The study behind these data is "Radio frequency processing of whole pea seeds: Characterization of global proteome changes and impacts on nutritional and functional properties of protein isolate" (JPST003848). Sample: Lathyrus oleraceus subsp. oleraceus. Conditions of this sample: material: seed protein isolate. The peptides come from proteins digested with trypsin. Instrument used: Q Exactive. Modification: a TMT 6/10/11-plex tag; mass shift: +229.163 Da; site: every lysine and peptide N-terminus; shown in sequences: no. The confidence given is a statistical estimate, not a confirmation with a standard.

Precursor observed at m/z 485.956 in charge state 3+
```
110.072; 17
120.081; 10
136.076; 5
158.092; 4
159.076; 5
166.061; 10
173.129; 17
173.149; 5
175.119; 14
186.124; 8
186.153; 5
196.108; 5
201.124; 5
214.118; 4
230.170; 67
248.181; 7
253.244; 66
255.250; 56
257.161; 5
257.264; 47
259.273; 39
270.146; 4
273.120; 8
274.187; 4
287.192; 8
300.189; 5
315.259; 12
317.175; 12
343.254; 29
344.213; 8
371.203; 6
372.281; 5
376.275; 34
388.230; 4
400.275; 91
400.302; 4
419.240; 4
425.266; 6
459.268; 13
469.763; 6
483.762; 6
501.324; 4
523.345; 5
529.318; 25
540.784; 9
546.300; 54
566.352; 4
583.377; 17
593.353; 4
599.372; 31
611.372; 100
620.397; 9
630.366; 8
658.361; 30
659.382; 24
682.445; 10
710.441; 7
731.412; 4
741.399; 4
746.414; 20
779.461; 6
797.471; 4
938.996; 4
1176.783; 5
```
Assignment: IGPNVSISANVR
Match confidence: very high, 99%
Close rivals: none
Calculated monoisotopic mass: 1454.8408 Da
Explained intensity: 48%
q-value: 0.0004
Source protein: Uncharacterized protein (KIW84_012013, A0A9D5BGI8)
Protein's organism: Pisum sativum
Peaks accounted for:
ion	m/z
y1-NH3	158.092
y1	175.119
intact tag	230.170
y2-NH3	257.161
int(SAN)	273.120
y2	274.187
int(VSI)	300.189
a1	315.259
b1	343.254
y3-NH3	371.203
a2	372.281
y3	388.230
b2	400.275
y4	459.268
y5	546.300
a4	583.377
b4	611.372
y6	659.382
a5	682.445
b5	710.441
y7	746.414
b6-H2O	779.461
b6	797.471